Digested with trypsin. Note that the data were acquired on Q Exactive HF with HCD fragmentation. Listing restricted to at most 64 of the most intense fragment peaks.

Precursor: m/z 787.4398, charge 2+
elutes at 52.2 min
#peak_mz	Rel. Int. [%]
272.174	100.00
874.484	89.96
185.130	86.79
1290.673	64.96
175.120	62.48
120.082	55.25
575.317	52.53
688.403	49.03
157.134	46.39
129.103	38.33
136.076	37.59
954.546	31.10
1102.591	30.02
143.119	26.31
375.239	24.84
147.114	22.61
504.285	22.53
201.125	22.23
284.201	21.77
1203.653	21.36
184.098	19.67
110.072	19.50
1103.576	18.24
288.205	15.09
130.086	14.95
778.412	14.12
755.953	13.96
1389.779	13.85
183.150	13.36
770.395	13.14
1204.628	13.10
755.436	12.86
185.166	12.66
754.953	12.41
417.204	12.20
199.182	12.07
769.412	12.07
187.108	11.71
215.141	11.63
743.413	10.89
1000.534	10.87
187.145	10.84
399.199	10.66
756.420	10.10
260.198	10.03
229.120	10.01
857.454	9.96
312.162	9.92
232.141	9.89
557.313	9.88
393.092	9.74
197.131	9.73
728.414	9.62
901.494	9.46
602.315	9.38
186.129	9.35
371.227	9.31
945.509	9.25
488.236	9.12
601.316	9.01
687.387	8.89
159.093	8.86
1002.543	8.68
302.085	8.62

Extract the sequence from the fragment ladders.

The precursor has m/z 787.4398 and charge 2+, which gives a neutral mass of 1572.865 Da.

Start at 19.018 (water plus a proton) and follow the y series from the C-terminus:
y1 175.120: +156.102 = R
y2 288.205: +113.085 = L/I
y3 375.239: +87.034 = S
y4 504.285: +129.046 = E
y5 575.317: +71.032 = A
y6 688.403: +113.086 = L/I
y7 874.484: +186.081 = W
y? 1102.591: +228.107 = maybe D + L/I, or E + V, or M + P; order not shown
y? 1203.653: +101.062 = T
y? 1290.673: +87.020 = S
Going from the last y ion to the whole peptide (MH+): 283.20 = an unread stretch

b series from the N-terminal end, starting value H+ (1.007):
b2 185.130: +184.123 = maybe A + L/I; order not shown
b3 284.201: +99.071 = V
b4 371.227: +87.026 = S

So far the sequence reads [184.123]VST[228.107]WLAESLR, with masses in place of the unread parts. Any L could be I.

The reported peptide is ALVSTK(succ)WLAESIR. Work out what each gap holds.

Gap 184.123 -> AL (184.121)
Gap 228.107 -> K(succ) (228.111)
Calculated mass 1572.851 Da; observed 1572.865 Da.

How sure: 0.90
Labelled peaks: 874.484 [y7] | 185.130 [b2] | 1290.673 [y10] | 175.120 [y1] | 575.317 [y5] | 688.403 [y6] | 157.134 [a2] | 1102.591 [y8] | 375.239 [y3] | 504.285 [y4] | 201.125 [internal SI] | 284.201 [b3] | 1203.653 [y9] | 288.205 [y2] | 417.204 [internal STK(succ)] | 187.108 [internal VS] | 743.413 [y12-NH3++] | 857.454 [y7-NH3] | 557.313 [y5-H2O] | 602.315 [y9++] | 371.227 [b4] | 159.093 [imm(W)]